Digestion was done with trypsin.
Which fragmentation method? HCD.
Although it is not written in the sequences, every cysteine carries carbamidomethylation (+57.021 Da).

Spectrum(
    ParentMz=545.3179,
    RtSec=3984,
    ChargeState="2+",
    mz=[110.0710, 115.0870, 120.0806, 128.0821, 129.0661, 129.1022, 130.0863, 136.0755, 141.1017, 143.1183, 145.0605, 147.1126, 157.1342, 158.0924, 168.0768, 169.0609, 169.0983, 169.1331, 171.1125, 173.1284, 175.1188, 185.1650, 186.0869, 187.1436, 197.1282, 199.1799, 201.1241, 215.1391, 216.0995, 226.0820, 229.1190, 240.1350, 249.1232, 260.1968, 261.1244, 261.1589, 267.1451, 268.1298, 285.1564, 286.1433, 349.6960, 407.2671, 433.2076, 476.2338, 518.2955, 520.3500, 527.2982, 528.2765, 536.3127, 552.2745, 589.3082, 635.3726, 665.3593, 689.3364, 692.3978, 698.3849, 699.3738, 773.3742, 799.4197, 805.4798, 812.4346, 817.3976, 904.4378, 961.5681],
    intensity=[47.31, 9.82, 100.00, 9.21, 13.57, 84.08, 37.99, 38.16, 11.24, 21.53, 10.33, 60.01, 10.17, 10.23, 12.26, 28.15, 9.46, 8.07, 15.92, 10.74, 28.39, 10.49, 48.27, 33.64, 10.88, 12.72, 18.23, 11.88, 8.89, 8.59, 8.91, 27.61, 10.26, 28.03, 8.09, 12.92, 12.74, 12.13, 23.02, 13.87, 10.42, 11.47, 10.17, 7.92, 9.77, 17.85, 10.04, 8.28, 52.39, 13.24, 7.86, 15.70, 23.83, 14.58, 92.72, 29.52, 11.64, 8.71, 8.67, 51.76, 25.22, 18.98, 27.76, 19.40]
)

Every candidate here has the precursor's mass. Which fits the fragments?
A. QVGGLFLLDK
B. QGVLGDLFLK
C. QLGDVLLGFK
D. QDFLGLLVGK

B. b and y ions matched to peaks: 5 for A, 10 for B, 2 for C and 2 for D.

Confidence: very strong, 99%
Assigned peaks: 147.1126 y1+ +K, 260.1968 y2+ +L, 407.2671 y3+ +F, 520.3500 y4+ +L, 635.3726 y5+ +D, 692.3978 y6+ +G, 805.4798 y7+ +L, 961.5681 y9+ +GV, 186.0869 b2+ +QG, 285.1564 b3+ +V, 129.1022 y1-H2O+, 130.0863 y1-NH3+, 168.0768 b2-H2O+, 169.0609 b2-NH3+, 267.1451 b3-H2O+, 268.1298 b3-NH3+, 552.2745 b6-H2O+, 665.3593 b7-H2O+, 812.4346 b8-H2O+, 158.0924 a2+, 536.3127 precursor-H2O++, 143.1183 int. LG-CO, 171.1125 int. LG, 201.1241 int. DL-CO, 229.1190 int. DL, 261.1589 int. LF, 433.2076 int. GDLF, 120.0806 imm(F)